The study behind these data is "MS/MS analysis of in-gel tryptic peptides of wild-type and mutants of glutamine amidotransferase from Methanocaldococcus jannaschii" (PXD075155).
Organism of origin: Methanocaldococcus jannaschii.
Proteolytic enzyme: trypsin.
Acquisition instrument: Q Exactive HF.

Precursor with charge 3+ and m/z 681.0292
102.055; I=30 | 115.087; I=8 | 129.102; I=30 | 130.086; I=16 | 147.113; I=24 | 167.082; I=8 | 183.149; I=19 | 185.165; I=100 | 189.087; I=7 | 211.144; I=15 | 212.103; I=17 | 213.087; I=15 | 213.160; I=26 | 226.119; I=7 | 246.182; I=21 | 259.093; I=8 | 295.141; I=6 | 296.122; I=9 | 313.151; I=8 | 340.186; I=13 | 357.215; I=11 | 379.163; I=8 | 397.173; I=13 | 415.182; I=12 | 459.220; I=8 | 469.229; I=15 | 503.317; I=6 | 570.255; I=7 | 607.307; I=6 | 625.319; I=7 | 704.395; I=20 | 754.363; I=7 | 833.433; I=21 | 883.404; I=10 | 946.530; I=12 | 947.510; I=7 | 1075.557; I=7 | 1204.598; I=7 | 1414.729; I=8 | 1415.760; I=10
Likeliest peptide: IVPN[Deamidated]TTPLEEIESNKEVK (probable, 85%)
PTMs: deamidation on N4
Molecular formula: C89H149N21O33
Calculated monoisotopic mass: 2040.0627 Da
Mass error: +1.5 ppm
Intensity explained: 77%
From protein: GMP synthase [glutamine-hydrolyzing] subunit A (guaAA, Q58970)
Organism: Methanocaldococcus jannaschii
Neutral mass: 2040.066 Da
Order taken from the database: I1-V2, P3-T6, P7-L8, S13-N14, K15-E16
Peak assignments: 102.055 (imm. E) | 129.102 (y1-H2O) | 130.086 (y1-NH3) | 147.113 (y1) | 183.149 (int(PL-CO)) | 185.165 (a2) | 211.144 (int(PL)) | 213.087 (int(PN[Deamidated])) | 213.160 (b2) | 246.182 (y2) | 259.093 (int(EE)) | 340.186 (int(PLE)) | 357.215 (y3-H2O) | 415.182 (int(PN[Deamidated]TT)) | 459.220 (int(ESNK)) | 469.229 (int(PLEE)) | 503.317 (y4) | 625.319 (int(PN[Deamidated]TTPL)) | 704.395 (y6) | 833.433 (y7) | 946.530 (y8) | 1075.557 (y9) | 1204.598 (y10) | 1414.729 (y12)